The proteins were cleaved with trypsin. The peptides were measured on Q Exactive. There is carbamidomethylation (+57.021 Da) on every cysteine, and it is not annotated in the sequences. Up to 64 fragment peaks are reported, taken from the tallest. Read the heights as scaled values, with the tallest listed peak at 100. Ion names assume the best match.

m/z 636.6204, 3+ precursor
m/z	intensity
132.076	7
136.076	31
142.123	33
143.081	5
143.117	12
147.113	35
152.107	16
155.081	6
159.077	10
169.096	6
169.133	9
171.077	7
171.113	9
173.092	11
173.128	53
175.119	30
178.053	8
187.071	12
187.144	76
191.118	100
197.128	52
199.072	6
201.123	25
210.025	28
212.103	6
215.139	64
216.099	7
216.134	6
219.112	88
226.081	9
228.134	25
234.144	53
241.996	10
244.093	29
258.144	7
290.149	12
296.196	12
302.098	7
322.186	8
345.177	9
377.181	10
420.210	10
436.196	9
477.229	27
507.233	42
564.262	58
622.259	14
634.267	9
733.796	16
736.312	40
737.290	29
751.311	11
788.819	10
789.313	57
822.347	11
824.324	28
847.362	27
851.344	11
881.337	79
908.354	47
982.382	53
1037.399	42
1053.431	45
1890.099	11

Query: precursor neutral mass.
1906.839 Da [(m/z − 1.00728) × 3].

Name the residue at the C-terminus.
The residue is lysine (K).

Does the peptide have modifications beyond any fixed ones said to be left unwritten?
None to report.

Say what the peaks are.
* 147.113 = y1 +K
* 234.144 = y2 +S
* 420.210 = y4 +GE
* 477.229 = y5 +G
* 564.262 = y6 +S
* 736.312 = y8 +GD
* 851.344 = y9 +D
* 908.354 = y10 +G
* 1037.399 = y11 +E
* 733.796 = y15++
* 847.362 = y17++ +VQ
* 215.139 = b2 +LT
* 216.134 = y2-H2O
* 345.177 = y3-H2O
* 173.092 = y3-H2O++
* 788.819 = y16-H2O++
* 789.313 = y16-NH3++
* 197.128 = b2-H2O
* 296.196 = b3-H2O
* 187.144 = a2
* 159.077 = GE-CO internal
* 173.128 = TV-CO internal
* 187.071 = GE internal
* 201.123 = TV internal
* 216.099 = QD-CO internal
* 228.134 = VQ internal
* 244.093 = QD internal
* 258.144 = EK internal
* 302.098 = DGE internal

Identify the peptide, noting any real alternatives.
LTVQDGEKEGDGDSGGESK
P(correct): 99%

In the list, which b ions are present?
b2.

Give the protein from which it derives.
N-terminal amino-acid N(alpha)-acetyltransferase NatA (naa10, Q7T3B8), residues 185 to 203.

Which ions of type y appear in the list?
y1, y2, y4, y5, y6, y8, y9, y10, y11, y15 and y17.

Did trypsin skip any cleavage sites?
The count is 1, after K8.